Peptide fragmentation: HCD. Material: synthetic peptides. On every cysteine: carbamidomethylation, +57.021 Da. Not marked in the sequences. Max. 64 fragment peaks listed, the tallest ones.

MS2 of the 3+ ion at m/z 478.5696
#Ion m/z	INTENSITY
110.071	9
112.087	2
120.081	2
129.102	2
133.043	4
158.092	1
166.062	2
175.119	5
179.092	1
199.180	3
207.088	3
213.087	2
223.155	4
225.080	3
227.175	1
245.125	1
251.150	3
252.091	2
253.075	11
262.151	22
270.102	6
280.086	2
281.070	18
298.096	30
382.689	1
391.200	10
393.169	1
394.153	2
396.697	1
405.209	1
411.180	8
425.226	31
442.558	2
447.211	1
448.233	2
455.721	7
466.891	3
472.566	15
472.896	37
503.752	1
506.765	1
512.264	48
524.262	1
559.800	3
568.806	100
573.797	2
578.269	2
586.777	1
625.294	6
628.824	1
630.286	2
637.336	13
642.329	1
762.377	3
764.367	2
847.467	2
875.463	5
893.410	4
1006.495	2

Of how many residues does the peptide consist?
A total of 11 residues.

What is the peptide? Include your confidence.
1) CHIIERFSESR: 99%

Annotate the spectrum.
H immonium at 110.07, R-17 immonium at 112.09, F immonium at 120.08, a1 at 133.04, y1-17 at 158.09, y1 at 175.12, int(II-28) at 199.18, int(HI-28) at 223.16, int(II) at 227.18, y2-17 at 245.13, int(HI) at 251.15, y2 at 262.15, a2 at 270.10, b2-18 at 280.09, b2 at 298.10, y6-17(2+) at 382.69, b3-18 at 393.17, b6-17(2+) at 396.70, b6(2+) at 405.21, b3 at 411.18, y10(3+) at 425.23, y7-17(2+) at 447.21, y7(2+) at 455.72, precursor-18(3+) at 472.57, precursor-17(3+) at 472.90, y8-17(2+) at 503.75, y8(2+) at 512.26, b4 at 524.26, y9-18(2+) at 559.80, y9(2+) at 568.81, b9-17(2+) at 578.27, b9(2+) at 586.78, y5 at 625.29, y10-17(2+) at 628.82, y10(2+) at 637.34, y6-17 at 764.37, y7-17 at 893.41, y8-17 at 1006.50